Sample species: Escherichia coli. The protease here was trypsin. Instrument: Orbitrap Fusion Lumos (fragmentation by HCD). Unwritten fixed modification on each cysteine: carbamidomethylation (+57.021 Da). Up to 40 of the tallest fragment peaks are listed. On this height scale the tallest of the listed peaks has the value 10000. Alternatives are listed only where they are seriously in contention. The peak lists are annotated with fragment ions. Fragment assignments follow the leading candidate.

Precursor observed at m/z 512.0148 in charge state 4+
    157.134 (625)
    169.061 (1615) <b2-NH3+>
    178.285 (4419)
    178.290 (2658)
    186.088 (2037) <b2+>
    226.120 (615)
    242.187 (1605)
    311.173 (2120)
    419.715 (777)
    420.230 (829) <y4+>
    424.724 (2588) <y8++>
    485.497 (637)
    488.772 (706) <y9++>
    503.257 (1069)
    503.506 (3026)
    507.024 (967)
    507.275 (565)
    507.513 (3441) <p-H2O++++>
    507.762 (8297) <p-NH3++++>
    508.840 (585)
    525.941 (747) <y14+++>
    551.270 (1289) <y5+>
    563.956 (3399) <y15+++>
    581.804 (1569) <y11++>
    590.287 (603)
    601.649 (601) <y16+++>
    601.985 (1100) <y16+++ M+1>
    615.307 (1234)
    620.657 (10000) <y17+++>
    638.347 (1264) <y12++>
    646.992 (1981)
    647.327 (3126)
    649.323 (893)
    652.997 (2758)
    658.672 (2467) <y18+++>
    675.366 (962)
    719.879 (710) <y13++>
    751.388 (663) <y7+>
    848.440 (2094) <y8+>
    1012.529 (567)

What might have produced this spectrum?
1. ANGLNHYLADKPTVMAAMK | 0.99

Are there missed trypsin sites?
No missed cleavages.

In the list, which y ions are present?
y4, y5, y7, y8, y9, y11, y12, y13, y14, y15, y16, y17 and y18.